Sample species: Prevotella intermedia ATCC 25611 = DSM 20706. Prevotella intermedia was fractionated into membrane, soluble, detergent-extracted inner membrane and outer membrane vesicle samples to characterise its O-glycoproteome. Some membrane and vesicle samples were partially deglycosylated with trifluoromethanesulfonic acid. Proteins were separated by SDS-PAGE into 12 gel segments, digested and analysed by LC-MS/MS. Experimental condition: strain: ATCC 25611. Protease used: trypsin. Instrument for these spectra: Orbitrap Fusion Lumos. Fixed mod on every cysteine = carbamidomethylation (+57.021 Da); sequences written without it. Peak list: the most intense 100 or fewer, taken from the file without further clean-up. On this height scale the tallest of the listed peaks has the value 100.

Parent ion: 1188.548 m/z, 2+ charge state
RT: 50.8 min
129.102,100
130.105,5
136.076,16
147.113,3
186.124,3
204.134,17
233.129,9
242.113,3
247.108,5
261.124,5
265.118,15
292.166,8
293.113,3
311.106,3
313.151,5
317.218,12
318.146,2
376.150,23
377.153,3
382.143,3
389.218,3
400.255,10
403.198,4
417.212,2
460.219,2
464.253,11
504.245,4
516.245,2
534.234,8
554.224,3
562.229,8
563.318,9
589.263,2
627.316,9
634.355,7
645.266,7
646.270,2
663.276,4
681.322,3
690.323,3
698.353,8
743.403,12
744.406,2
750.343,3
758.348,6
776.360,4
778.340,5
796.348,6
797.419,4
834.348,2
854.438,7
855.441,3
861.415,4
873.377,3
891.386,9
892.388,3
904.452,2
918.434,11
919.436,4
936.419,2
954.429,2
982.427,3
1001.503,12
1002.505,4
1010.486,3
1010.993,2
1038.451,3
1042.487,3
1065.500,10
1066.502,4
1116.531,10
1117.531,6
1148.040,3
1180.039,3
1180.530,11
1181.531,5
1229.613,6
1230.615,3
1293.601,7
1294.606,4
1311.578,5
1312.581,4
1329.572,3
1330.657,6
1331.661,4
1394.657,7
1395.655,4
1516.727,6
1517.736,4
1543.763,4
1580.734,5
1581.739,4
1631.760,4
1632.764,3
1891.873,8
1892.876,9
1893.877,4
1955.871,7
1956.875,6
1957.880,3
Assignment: EYKPYDWTIDFGYAYM[+15.9949]IGK (99%)
Chemical formula: C114H154N22O32S; Calculated monoisotopic mass: 2375.0820 Da; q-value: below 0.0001; Neutral mass: 2375.081 Da
Peak labels:
129.102: y1-H2O+
130.105: y1-H2O+ isotope
136.076: Imm-Y
147.113: y1+
186.124: y2-H2O+
204.134: y2+
265.118: a2+
293.113: b2+
317.218: y3+
318.146: internal M[+15.9949]IG
376.150: internal PYD
377.153: internal PYD isotope
382.143: internal AYM[+15.9949]
389.218: internal YKP
400.255: y4-CH4SO+
403.198: b3-H2O+
464.253: y4+
504.245: internal KPYD
516.245: internal DWTI
562.229: internal PYDW
563.318: y5-CH4SO+
627.316: y5+
634.355: y6-CH4SO+
663.276: internal PYDWT
681.322: b5+
698.353: y6+
758.348: b12++
776.360: internal PYDWTI
778.340: b6-H2O+
796.348: b6+
797.419: y7-CH4SO+
854.438: y8-CH4SO+
855.441: y8-CH4SO+ isotope
861.415: y7+
918.434: y8+
919.436: y8+ isotope
954.429: a7+
982.427: b7+
1001.503: y9-CH4SO+
1002.505: y9-CH4SO+ isotope
1010.486: y17-CH4SO++
1010.993: y17-CH4SO++ isotope
1042.487: y17++
1065.500: y9+
1066.502: y9+ isotope
1116.531: y10-CH4SO+
1117.531: y10-CH4SO+ isotope
1180.530: y10+
1181.531: y10+ isotope
1229.613: y11-CH4SO+
1230.615: y11-CH4SO+ isotope
1293.601: y11+
1294.606: y11+ isotope
1311.578: b10+
1312.581: b10+ isotope
1330.657: y12-CH4SO+
1331.661: y12-CH4SO+ isotope
1394.657: y12+
1395.655: y12+ isotope
1580.734: y13+
1581.739: y13+ isotope
1631.760: y14-CH4SO+
1632.764: y14-CH4SO+ isotope
1891.873: y16-CH4SO+
1892.876: y16-CH4SO+ isotope
1893.877: y16-CH4SO+ 2nd isotope
1955.871: y16+
1956.875: y16+ isotope
1957.880: y16+ 2nd isotope